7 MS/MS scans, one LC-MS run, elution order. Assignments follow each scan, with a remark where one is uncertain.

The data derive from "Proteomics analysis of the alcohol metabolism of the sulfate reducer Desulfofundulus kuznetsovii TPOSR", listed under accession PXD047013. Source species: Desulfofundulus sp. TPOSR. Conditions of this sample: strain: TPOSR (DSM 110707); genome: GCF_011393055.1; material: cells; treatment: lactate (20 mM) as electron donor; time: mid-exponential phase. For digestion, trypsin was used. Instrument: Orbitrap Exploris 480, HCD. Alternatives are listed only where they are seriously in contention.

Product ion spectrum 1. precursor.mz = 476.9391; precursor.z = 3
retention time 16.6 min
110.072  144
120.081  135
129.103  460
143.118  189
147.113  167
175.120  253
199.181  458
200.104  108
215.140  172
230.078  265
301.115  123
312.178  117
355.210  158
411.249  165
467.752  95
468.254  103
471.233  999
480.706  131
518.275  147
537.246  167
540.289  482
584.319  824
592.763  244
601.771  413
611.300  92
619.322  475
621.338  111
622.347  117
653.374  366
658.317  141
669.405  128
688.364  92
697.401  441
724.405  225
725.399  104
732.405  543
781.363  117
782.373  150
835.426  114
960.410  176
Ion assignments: y1 +K (147.11); y3 +HA (355.21); y4 +Y (518.28); y5 +T (619.32); y6 +I (732.41); b5 (471.23); b6 +I (584.32); b7 +I (697.40); y1-H2O (129.10); a7 (669.41); internal AGA (200.10); imm. H (110.07)
Best hit: RAGADIIITYHAK, 0.99
Formula: C64H105N19O18 | Precursor error: +4.9 ppm | Bonds covered: 7 of 12 | From protein: Delta-aminolevulinic acid dehydratase (SAMN02745219_03070, A0A1M6L797) | Order taken from the database: R1-D5, H11-A12

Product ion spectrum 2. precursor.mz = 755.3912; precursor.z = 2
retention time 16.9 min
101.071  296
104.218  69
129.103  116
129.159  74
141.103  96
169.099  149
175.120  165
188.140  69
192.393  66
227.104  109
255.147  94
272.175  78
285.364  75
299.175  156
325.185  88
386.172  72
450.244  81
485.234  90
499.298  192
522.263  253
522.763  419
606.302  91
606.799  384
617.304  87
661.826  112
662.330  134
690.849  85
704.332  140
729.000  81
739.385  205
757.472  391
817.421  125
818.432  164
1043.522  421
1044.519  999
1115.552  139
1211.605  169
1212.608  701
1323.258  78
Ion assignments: y1 +R (175.12); y6 (617.30); y7 +S (704.33); y8 +L (817.42); y10 +PE (1043.52); y10++ (522.26); y12 +PA (1211.61); y12++ (606.30); b3 +LGQ (299.18); y13-NH3++ (661.83); b5-NH3 (450.24); internal GEAQ (386.17); imm. Q (101.07); y13-NH3++ iso1 (662.33)
Best hit: LGQPAPELSGGEAQR, 0.90
Formula: C63H104N20O23 | Precursor error: +6.3 ppm | Bonds covered: 6 of 14 | Order taken from the database: L1-Q3, P4-A5, P6-E7, G10-Q14

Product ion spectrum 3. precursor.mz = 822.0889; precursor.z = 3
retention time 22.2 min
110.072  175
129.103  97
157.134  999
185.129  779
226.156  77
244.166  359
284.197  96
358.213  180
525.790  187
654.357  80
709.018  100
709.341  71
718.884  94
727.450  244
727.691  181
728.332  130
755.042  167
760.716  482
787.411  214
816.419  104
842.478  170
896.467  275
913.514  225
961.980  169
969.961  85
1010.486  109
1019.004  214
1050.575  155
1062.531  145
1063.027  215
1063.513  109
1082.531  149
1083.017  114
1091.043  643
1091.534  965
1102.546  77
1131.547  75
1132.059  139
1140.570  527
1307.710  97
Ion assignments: y2 +PK (244.17); y3 +N (358.21); y7 (727.45); y8 +D (842.48); y9 +A (913.51); y10 +H (1050.58); y10++ (525.79); y13 +SGI (1307.71); y13++ (654.36); y14++ +E (718.88); y15++ +H (787.41); y17++ +FA (896.47); y18++ +M (961.98); y19++ +N (1019.00); y20++ +S (1062.53); y21++ +G (1091.04); y21+++ (727.69); y22++ +V (1140.57); y22+++ (760.72); b2 +AI (185.13); b3 +V (284.20); y1-H2O (129.10); y2-H2O (226.16); y21-NH3++ (1082.53); y22-NH3++ (1132.06); b10-H2O (1010.49); b22-NH3++ (1102.55); a2 (157.13); precursor-NH3+++ (816.42); imm. H (110.07); y20++ iso1 (1063.03)
Best hit: AIVGSNMFAHESGIHADGALKNPK, 0.99
Formula: C107H170N32O33S | Precursor error: +4.9 ppm | Bonds covered: 15 of 23 | Order taken from the database: A1-I2, F8-A9, S12-I14, G18-K21, P23-K24

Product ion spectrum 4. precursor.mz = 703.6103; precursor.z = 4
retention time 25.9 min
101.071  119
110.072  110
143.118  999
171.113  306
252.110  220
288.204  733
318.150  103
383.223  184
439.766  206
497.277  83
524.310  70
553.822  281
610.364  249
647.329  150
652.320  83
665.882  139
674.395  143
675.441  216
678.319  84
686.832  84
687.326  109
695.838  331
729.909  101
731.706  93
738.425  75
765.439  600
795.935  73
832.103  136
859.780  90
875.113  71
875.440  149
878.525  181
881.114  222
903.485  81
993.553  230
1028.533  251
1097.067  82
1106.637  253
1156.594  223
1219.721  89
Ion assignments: y2 +LR (288.20); y6 (765.44); y6++ (383.22); y7 +L (878.53); y7++ (439.77); y8 +D (993.55); y8++ (497.28); y9 +L (1106.64); y9++ (553.82); y10 +I (1219.72); y10++ (610.36); y11++ +Q (674.40); y12++ +Q (738.43); y13++ +D (795.94); y15++ +TN (903.49); y17++ +SY (1028.53); y18++ +H (1097.07); y18+++ (731.71); y21+++ +TTV (832.10); y22+++ +M[+15.9949] (881.11); b2 +GL (171.11); b3 +M[+15.9949] (318.15); y11-NH3++ (665.88); y12-NH3++ (729.91); a2 (143.12); imm. Q (101.07); imm. H (110.07)
Best hit: GLM[+15.9949]TTVHSYTNDQQILDLPHKDLR, 0.99
Formula: C121H195N35O40S | Precursor error: +3.5 ppm | Bonds covered: 14 of 23 | Order taken from the database: G1-L2, T4-V6, S8-Y9, T10-N11, P19-D22, L23-R24

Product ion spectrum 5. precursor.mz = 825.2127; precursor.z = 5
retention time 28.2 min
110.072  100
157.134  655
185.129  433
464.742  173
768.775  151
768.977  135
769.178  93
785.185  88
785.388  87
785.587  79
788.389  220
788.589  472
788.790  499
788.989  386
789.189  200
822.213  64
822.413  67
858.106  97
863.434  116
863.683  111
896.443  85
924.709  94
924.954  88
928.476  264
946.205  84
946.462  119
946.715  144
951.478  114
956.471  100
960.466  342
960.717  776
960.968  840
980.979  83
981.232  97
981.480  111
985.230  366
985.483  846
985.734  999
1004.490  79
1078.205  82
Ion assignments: y8 (928.48); y8++ (464.74); y16++ (951.48); y36^5 (788.39); b2 +AI (185.13); b20-H2O++ (980.98); a2 (157.13); imm. H (110.07); y36^5 iso1 (788.59); y36^5 iso2 (788.79); y36^5 iso3 (788.99); b20-H2O++ iso1 (981.48)
Best hit: AIVGSNMFAHESGIHADGALKNPKTYEAFHPEEVGLER, 0.60

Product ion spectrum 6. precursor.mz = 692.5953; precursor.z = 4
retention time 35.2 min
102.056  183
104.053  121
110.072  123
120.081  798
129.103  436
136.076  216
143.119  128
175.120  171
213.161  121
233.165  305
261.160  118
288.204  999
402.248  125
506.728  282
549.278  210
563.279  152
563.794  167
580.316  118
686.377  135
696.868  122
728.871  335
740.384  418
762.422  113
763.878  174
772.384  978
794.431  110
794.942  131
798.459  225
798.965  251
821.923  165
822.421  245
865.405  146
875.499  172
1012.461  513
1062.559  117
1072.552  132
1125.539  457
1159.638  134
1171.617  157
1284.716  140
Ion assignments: y1 +R (175.12); y2 +L (288.20); y6 (762.42); y7 +L (875.50); y13++ (728.87); y14++ +S (772.38); y15++ +V (821.92); b2 +FL (261.16); b8 (1012.46); b8++ (506.73); b9 +L (1125.54); b9++ (563.28); b14++ (763.88); y13-CH4SO++ (696.87); y14-CH4SO++ (740.38); b7-H2O (865.41); a2 (233.17); internal LV (213.16); imm. E (102.06); imm. M (104.05); imm. H (110.07); imm. F (120.08); y15++ iso1 (822.42)
Best hit: FLM[+15.9949]DRGFELVSGGTDNHLM[+15.9949]LVDLR, 0.90
Formula: C120H191N33O38S2 | Precursor error: +1.9 ppm | Bonds covered: 10 of 23 | From protein: Serine hydroxymethyltransferase (glyA, A0A1M6HMU9) | Order taken from the database: F1-L2, M3-E8, G12-T14, D15-H17, M19-D22

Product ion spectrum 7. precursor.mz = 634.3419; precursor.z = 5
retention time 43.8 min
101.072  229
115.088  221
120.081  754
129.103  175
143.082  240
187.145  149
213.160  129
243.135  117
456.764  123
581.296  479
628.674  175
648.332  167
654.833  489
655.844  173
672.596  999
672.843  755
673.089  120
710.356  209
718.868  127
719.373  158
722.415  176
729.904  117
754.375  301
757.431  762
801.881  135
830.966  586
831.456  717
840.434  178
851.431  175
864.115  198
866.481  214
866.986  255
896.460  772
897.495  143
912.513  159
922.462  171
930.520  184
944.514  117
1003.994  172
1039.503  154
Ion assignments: y11++ (581.30); y12++ +F (654.83); y13++ +Q (718.87); y14++ +A (754.38); b13++ (757.43); b14++ +F (830.97); b15++ +A (866.48); b16++ +Q (930.52); y13-NH3++ (710.36); imm. Q (101.07); imm. F (120.08); y13++ iso1 (719.37); b15++ iso1 (866.99)
Best hit: LRLDLAQYRELAAFAQFGSDLDKATQAR, 0.60